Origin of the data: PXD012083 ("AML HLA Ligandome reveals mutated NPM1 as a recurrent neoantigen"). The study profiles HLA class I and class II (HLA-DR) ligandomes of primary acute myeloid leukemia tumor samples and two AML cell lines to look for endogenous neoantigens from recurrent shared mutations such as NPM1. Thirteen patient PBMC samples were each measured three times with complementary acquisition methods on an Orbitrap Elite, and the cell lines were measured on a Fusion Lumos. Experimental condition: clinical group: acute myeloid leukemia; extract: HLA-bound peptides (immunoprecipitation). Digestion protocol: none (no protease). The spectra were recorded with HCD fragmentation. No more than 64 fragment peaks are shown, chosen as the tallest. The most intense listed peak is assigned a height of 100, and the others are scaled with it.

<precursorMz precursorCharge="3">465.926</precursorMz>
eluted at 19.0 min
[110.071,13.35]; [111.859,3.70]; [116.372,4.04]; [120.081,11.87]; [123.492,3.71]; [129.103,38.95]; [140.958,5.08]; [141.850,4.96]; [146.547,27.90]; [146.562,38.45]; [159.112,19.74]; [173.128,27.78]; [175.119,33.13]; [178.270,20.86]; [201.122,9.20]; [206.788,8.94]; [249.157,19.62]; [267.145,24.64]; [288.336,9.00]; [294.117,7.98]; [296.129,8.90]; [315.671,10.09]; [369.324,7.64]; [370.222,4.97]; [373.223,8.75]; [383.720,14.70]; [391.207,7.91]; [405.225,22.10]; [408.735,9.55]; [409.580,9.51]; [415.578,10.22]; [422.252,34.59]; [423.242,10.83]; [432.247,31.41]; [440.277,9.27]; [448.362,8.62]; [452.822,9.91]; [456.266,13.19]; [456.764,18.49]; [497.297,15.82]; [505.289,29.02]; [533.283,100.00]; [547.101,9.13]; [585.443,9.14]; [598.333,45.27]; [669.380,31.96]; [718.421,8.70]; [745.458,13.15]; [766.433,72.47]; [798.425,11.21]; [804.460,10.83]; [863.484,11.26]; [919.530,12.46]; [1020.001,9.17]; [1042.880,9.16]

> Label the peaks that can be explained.
175.119 is y1, 440.277 is y3, 497.297 is y4, 669.380 is y6, 766.433 is y7, 383.720 is y7^2, 863.484 is y8, 432.247 is y8^2, 405.225 is b3, 533.283 is b4, 267.145 is b4^2, 315.671 is b5^2, 798.425 is b7, 423.242 is y3-17, 391.207 is b7-17^2, 505.289 is a4, 110.071 is Imm-H, 120.081 is Imm-F

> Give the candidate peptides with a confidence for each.
RTFQPPATGHKR - very high

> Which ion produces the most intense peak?
At m/z 533.283 the ion is b4, which denotes the first 4 residues (RTFQ), charge 1+.

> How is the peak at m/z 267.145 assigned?
m/z 267.145 is due to b4^2, that is, the first 4 residues (RTFQ), charge 2+.

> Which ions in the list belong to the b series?
b3, b4, b5 and b7.

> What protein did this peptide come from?
Gasdermin-D (GSDMD, P57764), residues 238 to 249.